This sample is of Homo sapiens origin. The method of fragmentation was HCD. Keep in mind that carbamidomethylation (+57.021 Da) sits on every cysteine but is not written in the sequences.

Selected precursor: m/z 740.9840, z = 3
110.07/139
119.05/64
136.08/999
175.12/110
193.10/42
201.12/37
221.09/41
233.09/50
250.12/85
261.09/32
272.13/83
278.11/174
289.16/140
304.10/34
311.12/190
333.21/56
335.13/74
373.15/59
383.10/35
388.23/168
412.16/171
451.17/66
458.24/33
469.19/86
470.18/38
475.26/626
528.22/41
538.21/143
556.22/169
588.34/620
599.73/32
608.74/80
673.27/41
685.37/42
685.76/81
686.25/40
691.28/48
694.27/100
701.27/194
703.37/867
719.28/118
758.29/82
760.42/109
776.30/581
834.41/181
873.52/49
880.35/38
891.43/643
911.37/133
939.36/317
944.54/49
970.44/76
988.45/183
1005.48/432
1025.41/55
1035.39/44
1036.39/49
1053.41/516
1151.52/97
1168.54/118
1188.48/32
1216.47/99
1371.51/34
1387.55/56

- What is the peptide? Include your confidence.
  [+42.0106]-MHTGSYGYNYNGMDLSVNR, 99%

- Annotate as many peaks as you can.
  110.07: imm. H | 136.08: imm. Y | 175.12: y1 | 193.10: int YG-28 | 201.12: int LS | 221.09: int YG | 250.12: int YN-28 | 272.13: y2-17 | 278.11: int YN | 289.16: y2 | 304.10: int GMD | 311.12: b2 | 335.13: int GYN | 388.23: y3 | 412.16: b3 | 451.17: b4-18 | 458.24: y4-17 | 469.19: b4 | 470.18: b8^2 | 475.26: y4 | 528.22: a5 | 538.21: b5-18 | 556.22: b5 | 588.34: y5 | 599.73: b10-18^2 | 608.74: b10^2 | 685.37: y6-18 | 685.76: b12-17^2 | 691.28: a6 | 694.27: b12^2 | 701.27: b6-18 | 703.37: y6 | 719.28: b6 | 758.29: b7-18 | 776.30: b7 | 834.41: y7 | 891.43: y8 | 911.37: a8 | 939.36: b8 | 988.45: y9-17 | 1005.48: y9 | 1025.41: a9 | 1035.39: b9-18 | 1036.39: b9-18 isotope | 1053.41: b9 | 1151.52: y10-17 | 1168.54: y10 | 1188.48: a10 | 1216.47: b10

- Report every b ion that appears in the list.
  b2, b3, b4, b5, b6, b7, b8, b9, b10 and b12.

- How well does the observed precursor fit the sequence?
  Computed m/z 740.9861, giving -2.8 ppm error.

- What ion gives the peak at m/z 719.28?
  Assignment for m/z 719.28: b6, i.e. the first 6 residues (MHTGSY), charge 1+.